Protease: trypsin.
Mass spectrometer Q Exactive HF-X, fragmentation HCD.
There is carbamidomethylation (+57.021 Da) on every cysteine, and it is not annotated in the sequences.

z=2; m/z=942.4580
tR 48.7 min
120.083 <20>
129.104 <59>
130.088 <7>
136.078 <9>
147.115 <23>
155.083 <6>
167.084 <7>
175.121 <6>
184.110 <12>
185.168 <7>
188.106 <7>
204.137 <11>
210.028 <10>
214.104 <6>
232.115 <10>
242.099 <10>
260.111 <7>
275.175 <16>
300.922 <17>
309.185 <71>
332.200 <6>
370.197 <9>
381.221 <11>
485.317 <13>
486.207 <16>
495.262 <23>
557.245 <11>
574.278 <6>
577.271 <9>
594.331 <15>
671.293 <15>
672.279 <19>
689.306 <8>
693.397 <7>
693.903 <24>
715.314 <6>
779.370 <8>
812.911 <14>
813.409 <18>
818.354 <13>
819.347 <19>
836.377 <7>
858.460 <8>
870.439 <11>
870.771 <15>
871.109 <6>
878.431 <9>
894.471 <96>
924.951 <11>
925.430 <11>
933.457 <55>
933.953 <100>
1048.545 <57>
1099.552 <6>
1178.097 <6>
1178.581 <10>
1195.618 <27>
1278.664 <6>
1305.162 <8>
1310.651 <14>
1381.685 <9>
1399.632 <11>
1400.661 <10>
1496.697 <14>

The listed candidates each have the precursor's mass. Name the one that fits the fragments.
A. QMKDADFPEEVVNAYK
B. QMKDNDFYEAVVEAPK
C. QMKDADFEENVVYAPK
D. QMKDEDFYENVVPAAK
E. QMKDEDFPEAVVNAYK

Best fit: A

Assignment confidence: high
Interpreted peaks: 147.12 is y1; 381.22 is y3; 495.26 is y4; 594.33 is y5; 693.40 is y6; 1048.55 is y9; 1195.62 is y10; 1310.65 is y11; 1381.69 is y12; 1496.70 is y13; 812.91 is y14²⁺; 878.43 is y15²⁺; 260.11 is b2; 574.28 is b5; 689.31 is b6; 836.38 is b7; 129.10 is y1-H2O; 130.09 is y1-NH3; 1178.58 is y10-NH3; 242.10 is b2-H2O; 370.20 is b3-H2O; 486.21 is b4-NH3; 557.25 is b5-NH3; 671.29 is b6-H2O; 672.28 is b6-NH3; 818.35 is b7-H2O; 819.35 is b7-NH3; 779.37 is b14-NH3²⁺; 232.12 is a2; 933.46 is precursor-H2O²⁺; 933.95 is precursor-NH3²⁺; 120.08 is imm(F); 136.08 is imm(Y); 813.41 is y14²⁺+i